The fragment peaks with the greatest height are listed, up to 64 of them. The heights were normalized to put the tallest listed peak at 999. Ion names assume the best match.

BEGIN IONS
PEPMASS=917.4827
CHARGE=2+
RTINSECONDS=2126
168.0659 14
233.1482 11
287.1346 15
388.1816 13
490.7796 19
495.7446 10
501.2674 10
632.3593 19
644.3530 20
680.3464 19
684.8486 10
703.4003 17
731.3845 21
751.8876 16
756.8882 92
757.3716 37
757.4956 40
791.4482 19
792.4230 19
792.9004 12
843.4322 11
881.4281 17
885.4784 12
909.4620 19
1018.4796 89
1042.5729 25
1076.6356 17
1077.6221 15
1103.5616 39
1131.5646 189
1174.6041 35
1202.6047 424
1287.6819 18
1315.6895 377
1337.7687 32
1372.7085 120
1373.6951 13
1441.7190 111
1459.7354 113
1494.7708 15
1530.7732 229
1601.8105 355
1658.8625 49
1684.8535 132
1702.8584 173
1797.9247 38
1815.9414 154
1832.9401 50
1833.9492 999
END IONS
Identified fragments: 233.1482 [y2]; 632.3593 [y7]; 703.4003 [y8]; 680.3464 [b7]; 881.4281 [b10]; 1018.4796 [b11]; 1131.5646 [b12]; 1202.6047 [b13]; 1315.6895 [b14]; 1372.7085 [b15]; 1459.7354 [b16]; 1530.7732 [b17]; 1601.8105 [b18]; 1702.8584 [b19]; 501.2674 [y6-H2O]; 1441.7190 [b16-H2O]; 756.8882 [b17-H2O++]; 757.3716 [b17-NH3++]; 792.9004 [b18-NH3++]; 1684.8535 [b19-H2O]; 1103.5616 [a12]; 1174.6041 [a13]; 1287.6819 [a14]; 1833.9492 [precursor]; 287.1346 [int(GSAA)]
Sequence: SPRGPGQGSGHLAIGSAATL
Match confidence: 0.99
PTMs: none
Error: +0.8 ppm
Intensity explained: 85%
Bond coverage: 11 of 19
Source protein: Arf-GAP with coiled-coil, ANK repeat and PH domain-containing protein 1 (ACAP1, Q15027)
Protein's organism: Homo sapiens
Neutral mass: 1832.951 Da
Residues whose order the peaks leave open: S1-Q7, G8-G10

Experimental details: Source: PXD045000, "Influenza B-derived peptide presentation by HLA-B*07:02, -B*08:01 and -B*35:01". This sample is of Homo sapiens origin. Sample conditions: strain: C1R.B*07:02; material: B-lymphoblastoid cells; genotype: transfected with HLA-B*07:02; treatment: uninfected; extract: HLA class I peptides immunopurified with W6/32 antibody; fraction: pool 7. Digestion: none; peptides measured without protease treatment. Which instrument? Q Exactive.